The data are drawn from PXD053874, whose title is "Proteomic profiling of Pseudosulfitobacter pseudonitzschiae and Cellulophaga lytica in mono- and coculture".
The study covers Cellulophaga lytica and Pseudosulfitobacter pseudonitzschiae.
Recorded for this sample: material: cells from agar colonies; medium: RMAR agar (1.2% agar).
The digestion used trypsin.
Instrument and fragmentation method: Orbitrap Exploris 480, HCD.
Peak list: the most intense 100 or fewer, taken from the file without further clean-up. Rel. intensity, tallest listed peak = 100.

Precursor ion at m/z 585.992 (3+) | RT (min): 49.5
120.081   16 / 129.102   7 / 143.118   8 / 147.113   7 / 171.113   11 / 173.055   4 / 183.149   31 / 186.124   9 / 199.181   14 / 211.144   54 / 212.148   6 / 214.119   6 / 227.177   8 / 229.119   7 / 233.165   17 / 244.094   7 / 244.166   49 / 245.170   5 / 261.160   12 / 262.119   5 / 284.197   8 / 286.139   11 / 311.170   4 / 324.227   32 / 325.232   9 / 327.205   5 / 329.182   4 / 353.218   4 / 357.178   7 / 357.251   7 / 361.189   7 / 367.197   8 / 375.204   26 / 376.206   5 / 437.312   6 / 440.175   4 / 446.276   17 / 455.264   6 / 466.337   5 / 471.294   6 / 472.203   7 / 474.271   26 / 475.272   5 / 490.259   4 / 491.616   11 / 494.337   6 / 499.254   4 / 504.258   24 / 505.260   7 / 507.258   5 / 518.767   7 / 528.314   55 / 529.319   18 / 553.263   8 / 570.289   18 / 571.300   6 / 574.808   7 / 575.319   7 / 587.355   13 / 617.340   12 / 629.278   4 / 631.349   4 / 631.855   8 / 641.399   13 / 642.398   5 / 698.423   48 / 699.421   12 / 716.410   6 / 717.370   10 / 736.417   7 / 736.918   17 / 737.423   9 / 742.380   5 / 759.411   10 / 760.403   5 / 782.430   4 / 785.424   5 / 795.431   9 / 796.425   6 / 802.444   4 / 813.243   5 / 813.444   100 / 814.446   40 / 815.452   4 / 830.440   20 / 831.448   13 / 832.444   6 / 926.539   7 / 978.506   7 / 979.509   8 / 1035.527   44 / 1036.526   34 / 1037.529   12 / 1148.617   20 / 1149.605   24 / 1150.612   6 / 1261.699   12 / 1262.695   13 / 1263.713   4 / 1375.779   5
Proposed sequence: LFNVIGDAIDGLGNLPK
Confidence in the match: near certain
Modified residues: none; Molecular formula: C80H130N20O24; Backbone bonds with an ion: 13 of 16; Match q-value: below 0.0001; Neutral mass: 1754.954 Da
What each peak is:
Imm-F 120.081
y1-18 129.102
y1 147.113
a2 233.165
int(GDA) 244.094
y2 244.166
y2 iso1 245.170
b2 261.160
int(IGD) 286.139
int(NVI) 327.205
int(IGDA) 357.178
y3 357.251
int(FNV) 361.189
b3 375.204
b3 iso1 376.206
a4 446.276
y9-17^2 455.264
y4 471.294
b4 474.271
b4 iso1 475.272
y5 528.314
y5 iso1 529.319
y6 641.399
y6 iso1 642.398
y7 698.423
y7 iso1 699.421
b7-17 742.380
b7 759.411
y8-18 795.431
a8 802.444
y8 813.444
y8 iso1 814.446
y8 iso2 815.452
b8 830.440
b8 iso1 831.448
y9 926.539
Likely interfering peptide: LGIPLIIGFDVIHGYK, 3+, precursor 585.68. Ions: b2 171.113, b3 284.197, y3 367.197, b5 494.337, y4 504.258, y5 617.340, y6 716.410, y8 978.506, y9 1035.527, y10 1148.617, y11 1261.699